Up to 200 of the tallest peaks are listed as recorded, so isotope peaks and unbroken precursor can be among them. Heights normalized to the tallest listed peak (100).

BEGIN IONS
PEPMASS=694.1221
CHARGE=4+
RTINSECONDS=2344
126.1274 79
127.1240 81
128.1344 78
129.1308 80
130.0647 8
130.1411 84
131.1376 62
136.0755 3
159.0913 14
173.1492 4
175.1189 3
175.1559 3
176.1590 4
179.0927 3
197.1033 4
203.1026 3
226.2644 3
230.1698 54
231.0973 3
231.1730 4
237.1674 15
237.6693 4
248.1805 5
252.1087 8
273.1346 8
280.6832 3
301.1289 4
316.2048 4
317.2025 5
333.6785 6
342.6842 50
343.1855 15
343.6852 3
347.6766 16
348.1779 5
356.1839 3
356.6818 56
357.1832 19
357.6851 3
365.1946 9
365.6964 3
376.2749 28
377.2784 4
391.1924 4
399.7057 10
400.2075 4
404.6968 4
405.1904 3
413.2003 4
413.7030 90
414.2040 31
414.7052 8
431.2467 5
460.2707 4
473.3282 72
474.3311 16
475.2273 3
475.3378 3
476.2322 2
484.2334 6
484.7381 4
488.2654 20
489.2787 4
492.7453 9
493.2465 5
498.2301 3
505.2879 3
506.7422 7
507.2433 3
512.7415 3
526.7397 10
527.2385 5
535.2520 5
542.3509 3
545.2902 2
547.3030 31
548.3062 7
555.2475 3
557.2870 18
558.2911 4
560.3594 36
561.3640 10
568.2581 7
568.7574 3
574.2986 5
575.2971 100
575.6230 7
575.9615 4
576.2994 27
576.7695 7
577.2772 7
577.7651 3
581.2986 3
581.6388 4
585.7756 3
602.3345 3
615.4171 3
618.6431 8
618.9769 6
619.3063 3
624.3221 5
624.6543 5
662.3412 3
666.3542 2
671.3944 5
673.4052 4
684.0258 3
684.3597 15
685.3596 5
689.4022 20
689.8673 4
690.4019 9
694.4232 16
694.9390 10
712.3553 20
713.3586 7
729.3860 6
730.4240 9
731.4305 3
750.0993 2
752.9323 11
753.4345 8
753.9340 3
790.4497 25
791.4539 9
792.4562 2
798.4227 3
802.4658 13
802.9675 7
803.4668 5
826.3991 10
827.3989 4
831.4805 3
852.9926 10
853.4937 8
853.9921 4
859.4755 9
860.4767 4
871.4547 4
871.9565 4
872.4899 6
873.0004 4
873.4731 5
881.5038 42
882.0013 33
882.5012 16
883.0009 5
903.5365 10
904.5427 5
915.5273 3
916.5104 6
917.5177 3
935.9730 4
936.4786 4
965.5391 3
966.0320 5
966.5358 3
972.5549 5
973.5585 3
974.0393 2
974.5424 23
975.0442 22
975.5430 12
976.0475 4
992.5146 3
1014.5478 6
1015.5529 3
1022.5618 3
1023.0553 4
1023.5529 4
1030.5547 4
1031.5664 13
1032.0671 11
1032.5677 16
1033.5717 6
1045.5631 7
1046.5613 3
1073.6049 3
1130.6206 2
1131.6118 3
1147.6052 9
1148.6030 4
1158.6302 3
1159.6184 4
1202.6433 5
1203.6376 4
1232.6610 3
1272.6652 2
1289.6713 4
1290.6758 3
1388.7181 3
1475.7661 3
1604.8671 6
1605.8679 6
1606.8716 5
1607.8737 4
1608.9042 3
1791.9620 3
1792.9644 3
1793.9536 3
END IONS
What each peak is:
376.2749  y1 +K[TMT6plex]
473.3282  y2 +P
237.1674  y2^2
560.3594  y3 +S
280.6832  y3^2
689.4022  y4 +E
790.4497  y5 +T
903.5365  y6 +L
1032.5677  y7 +E
1147.6052  y8 +D
574.2986  y8^2
752.9323  y9^2 +K[TMT6plex]
802.4658  y10^2 +V
852.9926  y11^2 +T
881.5038  y12^2 +G
974.5424  y13^2 +W
1031.5664  y14^2 +N
431.2467  b3 +[TMT6plex]-GGS
488.2654  b4 +G
575.2971  b5 +S
712.3553  b6 +H
356.6818  b6^2
826.3991  b7 +N
413.7030  b7^2
506.7422  b8^2 +W
535.2520  b9^2 +G
585.7756  b10^2 +T
871.4547  b13^2 +VK[TMT6plex]D
581.2986  b13^3
935.9730  b14^2 +E
624.3221  b14^3
992.5146  b15^2 +L
542.3509  y3-H2O
671.3944  y4-H2O
872.4899  y12-H2O^2
965.5391  y13-H2O^2
966.0320  y13-NH3^2
1022.5618  y14-H2O^2
1023.0553  y14-NH3^2
557.2870  b5-H2O
347.6766  b6-H2O^2
404.6968  b7-H2O^2
405.1904  b7-NH3^2
498.2301  b8-NH3^2
526.7397  b9-NH3^2
576.7695  b10-H2O^2
460.2707  a4
547.3030  a5
684.3597  a6
689.8673  precursor-NH3^4
203.1026  int(TE-CO)
231.0973  int(TE)
252.1087  int(HN)
273.1346  int(NW-CO)
301.1289  int(NW)
602.3345  int(K[TMT6plex]DE)
673.4052  int(TVK[TMT6plex]D)
159.0913  W immonium
230.1698  intact tag
126.1274  reporter ion
127.1240  reporter ion
128.1344  reporter ion
129.1308  reporter ion
130.1411  reporter ion
131.1376  reporter ion
231.1730  intact tag 13C
237.6693  y2^2 13C
348.1779  b6-H2O^2 13C
357.1832  b6^2 13C
357.6851  b6^2 13C2
377.2784  y1 13C
414.2040  b7^2 13C
414.7052  b7^2 13C2
474.3311  y2 13C
475.3378  y2 13C2
507.2433  b8^2 13C
527.2385  b9-NH3^2 13C
548.3062  a5 13C
558.2911  b5-H2O 13C
561.3640  y3 13C
576.2994  b5 13C
624.6543  b14^3 13C
685.3596  a6 13C
690.4019  y4 13C
713.3586  b6 13C
753.4345  y9^2 13C
753.9340  y9^2 13C2
791.4539  y5 13C
792.4562  y5 13C2
802.9675  y10^2 13C
803.4668  y10^2 13C2
827.3989  b7 13C
853.4937  y11^2 13C
853.9921  y11^2 13C2
871.9565  b13^2 13C
882.0013  y12^2 13C
882.5012  y12^2 13C2
883.0009  y12^2 13C3
904.5427  y6 13C
936.4786  b14^2 13C
966.5358  y13-NH3^2 13C
975.0442  y13^2 13C
975.5430  y13^2 13C2
976.0475  y13^2 13C3
1023.5529  y14-NH3^2 13C
1032.0671  y14^2 13C
1033.5717  y7 13C
1148.6030  y8 13C
Best hit: [TMT6plex]-GGSGSHNWGTVK[TMT6plex]DELTESPK[TMT6plex]
Match confidence: very strong
Modifications: a TMT 6/10/11-plex tag on the N-terminus, a TMT 6/10/11-plex tag on K12 and a TMT 6/10/11-plex tag on K20
Precursor error: -2.1 ppm
Matched intensity: 79%
Bonds covered: 17 of 19
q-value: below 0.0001
Protein match: SERPINE1 mRNA-binding protein 1 (SERBP1, Q8NC51)
Location: 217-236
Protein's organism: Homo sapiens

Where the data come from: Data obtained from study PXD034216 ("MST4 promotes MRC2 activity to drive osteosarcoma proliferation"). Source species: Homo sapiens. Protease: trypsin. Fragmentation by HCD; spectra measured on Orbitrap Fusion.